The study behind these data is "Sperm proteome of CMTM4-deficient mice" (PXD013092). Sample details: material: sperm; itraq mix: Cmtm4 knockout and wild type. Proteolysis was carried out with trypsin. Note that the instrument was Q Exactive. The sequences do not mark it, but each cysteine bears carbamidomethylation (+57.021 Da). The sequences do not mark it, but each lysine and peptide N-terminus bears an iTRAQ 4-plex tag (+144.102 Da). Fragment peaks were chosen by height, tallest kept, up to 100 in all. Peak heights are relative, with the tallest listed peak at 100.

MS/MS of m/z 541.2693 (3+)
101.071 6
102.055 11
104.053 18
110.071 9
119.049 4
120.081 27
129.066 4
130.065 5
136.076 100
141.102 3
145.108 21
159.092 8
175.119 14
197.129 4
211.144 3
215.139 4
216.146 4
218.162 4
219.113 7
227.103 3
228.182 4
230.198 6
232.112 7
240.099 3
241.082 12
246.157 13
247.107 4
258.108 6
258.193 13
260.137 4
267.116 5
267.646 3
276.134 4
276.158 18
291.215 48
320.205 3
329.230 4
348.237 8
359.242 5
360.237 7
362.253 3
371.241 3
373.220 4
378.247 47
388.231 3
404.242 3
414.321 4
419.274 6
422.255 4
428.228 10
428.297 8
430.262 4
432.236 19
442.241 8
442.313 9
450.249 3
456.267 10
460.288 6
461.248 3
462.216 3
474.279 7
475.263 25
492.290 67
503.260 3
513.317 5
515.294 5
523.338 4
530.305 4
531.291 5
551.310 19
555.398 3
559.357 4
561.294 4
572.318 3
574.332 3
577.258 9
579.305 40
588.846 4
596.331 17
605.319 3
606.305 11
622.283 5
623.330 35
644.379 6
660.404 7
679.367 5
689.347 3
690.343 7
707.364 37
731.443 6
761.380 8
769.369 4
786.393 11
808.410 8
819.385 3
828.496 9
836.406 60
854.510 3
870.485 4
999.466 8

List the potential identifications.
TWFQEYMNSK 0.99

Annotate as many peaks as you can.
291.215 y(1), 378.247 y(2), 492.290 y(3), 623.330 y(4), 786.393 y(5), 246.157 b(1), 432.236 b(2), 579.305 b(3), 707.364 b(4), 836.406 b(5), 999.466 b(6), 360.237 y(2)-H2O, 474.279 y(3)-H2O, 475.263 y(3)-NH3, 605.319 y(4)-H2O, 606.305 y(4)-NH3, 769.369 y(5)-NH3, 561.294 b(3)-H2O, 689.347 b(4)-H2O, 690.343 b(4)-NH3, 819.385 b(5)-NH3, 218.162 a(1), 404.242 a(2), 551.310 a(3), 679.367 a(4), 808.410 a(5), 240.099 QE-H2O internal, 258.108 QE internal, 276.134 FQ internal, 462.216 WFQ internal, 101.071 imm. Q, 102.055 imm. E, 104.053 imm. M, 120.081 imm. F, 136.076 imm. Y, 159.092 imm. W, 145.108 intact tag

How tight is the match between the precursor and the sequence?
Compared with the calculated m/z (541.2689), the error amounts to +0.7 ppm.